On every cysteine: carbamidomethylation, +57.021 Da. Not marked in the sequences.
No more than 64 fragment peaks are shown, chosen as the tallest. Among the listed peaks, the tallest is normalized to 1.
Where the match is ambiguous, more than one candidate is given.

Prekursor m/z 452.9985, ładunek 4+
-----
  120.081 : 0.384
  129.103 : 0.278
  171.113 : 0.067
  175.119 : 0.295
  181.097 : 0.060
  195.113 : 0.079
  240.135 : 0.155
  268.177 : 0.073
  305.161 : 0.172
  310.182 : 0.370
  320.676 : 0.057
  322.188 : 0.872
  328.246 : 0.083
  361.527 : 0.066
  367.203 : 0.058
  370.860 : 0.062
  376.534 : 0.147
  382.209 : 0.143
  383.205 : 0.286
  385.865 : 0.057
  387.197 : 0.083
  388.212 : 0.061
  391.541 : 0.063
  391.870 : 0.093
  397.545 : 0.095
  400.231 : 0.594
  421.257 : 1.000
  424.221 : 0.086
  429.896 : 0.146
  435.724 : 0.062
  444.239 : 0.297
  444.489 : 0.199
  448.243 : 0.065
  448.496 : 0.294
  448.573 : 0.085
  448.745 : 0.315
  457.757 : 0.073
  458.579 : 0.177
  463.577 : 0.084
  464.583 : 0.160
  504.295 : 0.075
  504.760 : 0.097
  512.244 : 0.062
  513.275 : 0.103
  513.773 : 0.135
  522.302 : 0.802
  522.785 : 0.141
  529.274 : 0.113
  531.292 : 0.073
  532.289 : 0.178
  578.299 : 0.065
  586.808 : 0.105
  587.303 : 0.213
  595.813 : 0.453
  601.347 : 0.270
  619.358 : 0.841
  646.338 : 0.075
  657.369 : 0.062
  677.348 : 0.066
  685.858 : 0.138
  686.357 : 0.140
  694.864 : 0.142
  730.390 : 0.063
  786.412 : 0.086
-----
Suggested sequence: KRDEKEKFEPTVFR [confident]
Formula: C81H129N23O24 | Monoisotopic mass: 1807.9581 Da | Bonds covered: 11 of 13 | From protein: eIF5-mimic protein 1 (BZW2, Q9Y6E2) | Location: 18-31 | Taxon: Homo sapiens | Neutral mass: 1807.965 Da | Stretches of unproven order: K1-D3
Peak annotations: 120.081 (imm(F)) | 175.119 (y1) | 268.177 (b2-NH3) | 305.161 (y2-NH3) | 310.182 (y5++) | 320.676 (b5-NH3++) | 322.188 (y2) | 383.205 (b3-NH3) | 397.545 (b9+++) | 400.231 (b3) | 421.257 (y3) | 429.896 (b10+++) | 448.243 (y7++) | 448.496 (precursor-H2O++++) | 448.745 (precursor-NH3++++) | 457.757 (b7++) | 463.577 (b11+++) | 504.295 (y4-H2O) | 512.244 (b4-NH3) | 522.302 (y4) | 529.274 (b4) | 531.292 (b8++) | 586.808 (b9-H2O++) | 587.303 (b9-NH3++) | 595.813 (b9++) | 601.347 (y5-H2O) | 619.358 (y5) | 657.369 (b5) | 685.858 (b11-H2O++) | 686.357 (b11-NH3++) | 694.864 (b11++) | 730.390 (y6-H2O) | 786.412 (b6)

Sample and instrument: Sampled organism(s): Homo sapiens. The digesting enzyme was trypsin. Acquired with HCD fragmentation.